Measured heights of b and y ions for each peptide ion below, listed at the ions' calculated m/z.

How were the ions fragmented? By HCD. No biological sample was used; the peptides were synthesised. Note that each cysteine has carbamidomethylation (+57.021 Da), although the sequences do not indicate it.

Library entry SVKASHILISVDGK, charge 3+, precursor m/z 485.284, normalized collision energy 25
147.1128 5 y1+
187.1077 22 b2+
204.1343 49 y2+
305.6690 40 b6++
319.1612 6 y3+
362.2110 57 b7++
418.7531 47 b8++
475.2951 9 b9++
505.2617 40 y5+
570.3246 25 y11++
610.3307 58 b6+
618.3457 66 y6+
625.8588 35 b12++
634.3721 100 y12++
723.4148 8 b7+
731.4298 77 y7+
836.4988 7 b8+
844.5139 5 y8+

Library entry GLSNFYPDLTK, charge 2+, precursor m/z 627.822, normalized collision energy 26
147.1128 5 y1+
171.1128 25 b2+
248.1605 10 y2+
258.1448 13 b3+
361.2445 6 y3+
372.1878 4 b4+
442.2316 3 y7++
476.2715 4 y4+
499.2531 4 y8++
519.2562 14 b5+
542.7691 10 y9++
573.3243 100 y5+
599.3112 1 y10++
682.3195 4 b6+
736.3876 92 y6+
883.4560 54 y7+
997.4989 25 y8+
1007.4833 1 b9+
1084.5310 43 y9+
1108.5310 1 b10+

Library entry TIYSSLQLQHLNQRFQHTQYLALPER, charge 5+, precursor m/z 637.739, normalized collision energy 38
175.1190 83 y1+
215.1390 60 b2+
257.6528 4 y4++
401.2143 77 y3+
514.2984 34 y4+
585.3355 100 y5+
614.3276 9 y10++
698.4196 43 y6+
717.7117 14 y17+++
760.3979 6 y18+++
798.0926 8 y19+++
829.7558 9 b20+++
829.9417 8 y13++
861.4828 51 y7+
907.4842 7 y22+++
950.9925 29 y15++
989.5414 25 y8+
1007.5345 31 y16++
1076.0640 28 y17++
1090.5891 17 y9+
1140.0933 17 y18++

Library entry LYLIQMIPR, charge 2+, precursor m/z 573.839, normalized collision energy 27
175.1190 3 y1+
272.1717 37 y2+
277.1547 95 b2+
322.6811 7 y5++
379.2231 6 y6++
385.2558 15 y3+
390.2387 56 b3+
435.7651 7 y7++
503.3228 7 b4+
516.2963 35 y4+
517.2968 14 y8++
631.3813 3 b5+
644.3549 99 y5+
757.4389 75 y6+
762.4219 8 b6+
870.5229 100 y7+
875.5059 3 b7+
1033.5863 11 y8+

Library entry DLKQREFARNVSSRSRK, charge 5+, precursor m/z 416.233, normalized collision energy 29
147.1128 41 y1+
229.1183 36 b2+
360.7092 43 y6++
382.2122 16 b9+++
387.5584 12 y10+++
410.2434 35 y7++
436.5812 100 y11+++
467.2649 53 y8++
479.5954 45 y12+++
485.2718 19 b4+
511.2707 17 b13+++
563.3044 15 b14+++
574.3153 37 y14+++

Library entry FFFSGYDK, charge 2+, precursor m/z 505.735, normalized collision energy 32
147.1128 4 y1+
262.1397 16 y2+
295.1441 22 b2+
358.6661 1 y6++
425.2031 6 y3+
432.2003 1 y7++
442.2125 1 b3+
482.2245 15 y4+
569.2566 34 y5+
716.3250 100 y6+
863.3934 25 y7+

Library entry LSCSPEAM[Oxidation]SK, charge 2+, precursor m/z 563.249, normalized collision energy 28
147.1128 4 y1+
201.1234 30 b2+
234.1448 5 y2+
339.6600 7 y6++
361.1540 8 b3+
448.1860 10 b4+
463.1913 71 y8++
506.7073 25 y9++
545.2388 8 b5+
678.3127 100 y6+
765.3447 63 y7+
925.3754 42 y8+
1012.4074 29 y9+

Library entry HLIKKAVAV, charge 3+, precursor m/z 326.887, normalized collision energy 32
118.0863 69 y1+
189.1234 14 y2+
251.1503 100 b2+
310.7158 10 b5++
346.2343 46 b6++
364.2343 24 b3+
395.7685 12 b7++
431.2871 5 b8++
492.3293 5 b4+
620.4243 3 b5+
691.4614 6 b6+